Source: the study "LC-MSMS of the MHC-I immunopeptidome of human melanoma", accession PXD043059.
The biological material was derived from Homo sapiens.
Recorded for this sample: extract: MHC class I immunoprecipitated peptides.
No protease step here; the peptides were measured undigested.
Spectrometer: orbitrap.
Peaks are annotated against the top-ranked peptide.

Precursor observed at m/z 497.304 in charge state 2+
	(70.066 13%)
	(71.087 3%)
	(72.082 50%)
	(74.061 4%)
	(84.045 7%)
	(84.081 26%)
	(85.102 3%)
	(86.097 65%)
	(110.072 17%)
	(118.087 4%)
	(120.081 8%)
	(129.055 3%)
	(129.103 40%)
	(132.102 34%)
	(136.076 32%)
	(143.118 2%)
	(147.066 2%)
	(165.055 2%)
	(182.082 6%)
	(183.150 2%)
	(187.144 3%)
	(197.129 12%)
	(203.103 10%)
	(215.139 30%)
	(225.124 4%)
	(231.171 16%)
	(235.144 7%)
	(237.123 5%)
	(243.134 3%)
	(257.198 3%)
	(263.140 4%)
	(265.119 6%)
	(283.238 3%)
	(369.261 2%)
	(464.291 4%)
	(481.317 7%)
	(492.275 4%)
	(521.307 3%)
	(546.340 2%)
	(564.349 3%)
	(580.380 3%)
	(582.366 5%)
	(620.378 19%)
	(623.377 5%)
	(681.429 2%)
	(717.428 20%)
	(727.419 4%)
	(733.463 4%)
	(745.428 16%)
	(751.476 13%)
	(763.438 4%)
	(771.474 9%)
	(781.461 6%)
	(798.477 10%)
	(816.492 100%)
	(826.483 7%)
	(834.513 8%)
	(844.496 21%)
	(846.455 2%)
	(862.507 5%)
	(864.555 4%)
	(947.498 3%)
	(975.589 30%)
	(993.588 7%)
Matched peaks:
- 72.082: Imm-V
- 74.061: Imm-T
- 84.045: Imm-E-H2O
- 84.081: Imm-K-NH3
- 86.097: Imm-L/I
- 132.102: y1
- 136.076: Imm-Y
- 215.139: a2
- 225.124: b2-H2O
- 231.171: y2
- 235.144: internal YV-CO
- 237.123: internal TY-CO
- 243.134: b2
- 257.198: internal KK
- 263.140: internal YV
- 265.119: internal TY
- 481.317: b4-H2O
- 521.307: internal KKTY
- 582.366: b5-H2O
- 623.377: y5
- 733.463: y6-H2O
- 745.428: b6-H2O
- 751.476: y6
- 763.438: b6
- 834.513: a7
- 844.496: b7-H2O
- 862.507: b7
- 864.555: y7
Candidates, best first:
- ELKKTYVL: confident, 99%
Modifications: none | Formula: C47H80N10O13 | Calculated monoisotopic mass: 992.5906 Da | Intensity explained: 51% | Protein match: Probable helicase with zinc finger domain (HELZ, P42694) | Taxon: Homo sapiens